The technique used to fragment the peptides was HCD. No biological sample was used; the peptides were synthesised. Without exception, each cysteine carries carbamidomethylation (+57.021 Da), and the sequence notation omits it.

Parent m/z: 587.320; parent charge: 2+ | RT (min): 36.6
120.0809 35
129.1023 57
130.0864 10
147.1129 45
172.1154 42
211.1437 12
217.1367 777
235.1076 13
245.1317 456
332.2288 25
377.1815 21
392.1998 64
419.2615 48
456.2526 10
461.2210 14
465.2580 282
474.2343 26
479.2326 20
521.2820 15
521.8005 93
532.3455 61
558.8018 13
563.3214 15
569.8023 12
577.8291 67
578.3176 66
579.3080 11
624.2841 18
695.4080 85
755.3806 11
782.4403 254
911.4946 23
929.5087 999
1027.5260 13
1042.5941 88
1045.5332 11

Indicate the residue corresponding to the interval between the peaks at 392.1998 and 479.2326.
The separation is 87.0328, consistent with serine (S) at residue mass 87.0320.

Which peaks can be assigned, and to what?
{"Imm-F": 120.0809, "y1-H2O": 129.1023, "y1-NH3": 130.0864, "y1": 147.1129, "a2": 217.1367, "internal-FS": 235.1076, "b2": 245.1317, "y3": 332.2288, "b3": 392.1998, "y4": 419.2615, "y8-H2O^2": 456.2526, "b4-H2O": 461.2210, "y8^2": 465.2580, "b4": 479.2326, "y9^2": 521.8005, "y5": 532.3455, "precursor-H2O^2": 578.3176, "b5-H2O": 624.2841, "y6": 695.4080, "b6": 755.3806, "y7": 782.4403, "y8-H2O": 911.4946, "y8": 929.5087, "b9": 1027.5260, "y9": 1042.5941}

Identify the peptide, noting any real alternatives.
MIFSYLSGKK - firm